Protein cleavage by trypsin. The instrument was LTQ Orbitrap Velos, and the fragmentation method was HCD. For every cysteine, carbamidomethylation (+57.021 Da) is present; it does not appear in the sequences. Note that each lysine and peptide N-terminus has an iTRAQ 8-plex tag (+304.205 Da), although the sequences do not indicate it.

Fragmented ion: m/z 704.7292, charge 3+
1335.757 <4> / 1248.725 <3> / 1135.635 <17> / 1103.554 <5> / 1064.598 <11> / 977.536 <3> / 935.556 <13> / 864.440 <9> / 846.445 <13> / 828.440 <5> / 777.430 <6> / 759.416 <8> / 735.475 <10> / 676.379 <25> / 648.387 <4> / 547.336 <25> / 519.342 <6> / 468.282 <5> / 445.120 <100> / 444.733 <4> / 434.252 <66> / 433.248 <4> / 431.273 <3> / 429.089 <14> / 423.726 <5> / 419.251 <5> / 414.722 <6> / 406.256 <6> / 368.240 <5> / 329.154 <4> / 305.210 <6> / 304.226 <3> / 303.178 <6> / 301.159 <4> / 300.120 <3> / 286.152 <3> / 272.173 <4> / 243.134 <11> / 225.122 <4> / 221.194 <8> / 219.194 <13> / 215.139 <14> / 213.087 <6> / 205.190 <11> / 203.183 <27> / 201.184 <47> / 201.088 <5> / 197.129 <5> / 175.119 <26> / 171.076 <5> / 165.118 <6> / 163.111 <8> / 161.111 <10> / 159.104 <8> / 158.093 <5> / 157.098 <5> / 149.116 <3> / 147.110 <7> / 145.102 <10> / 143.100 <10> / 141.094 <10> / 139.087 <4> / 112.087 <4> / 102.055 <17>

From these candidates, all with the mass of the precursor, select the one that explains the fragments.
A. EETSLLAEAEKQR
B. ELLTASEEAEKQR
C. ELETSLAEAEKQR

C: ELETSLAEAEKQR. The matched b and y ions number 12 for A, 10 for B and 15 for C.

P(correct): 0.99
Assignments: 102.06 imm. E; 112.09 imm. R-NH3; 158.09 y1-NH3; 175.12 y1; 286.15 y2-NH3; 303.18 y2; 305.21 whole tag; 368.24 y3++; 406.26 a1; 434.25 b1; 468.28 y5++; 519.34 a2; 547.34 b2; 648.39 a3; 676.38 b3; 735.48 y3; 759.42 b4-H2O; 777.43 b4; 846.45 b5-H2O; 935.56 y5; 977.54 b6; 1064.60 y6; 1135.64 y7; 1248.73 y8; 1335.76 y9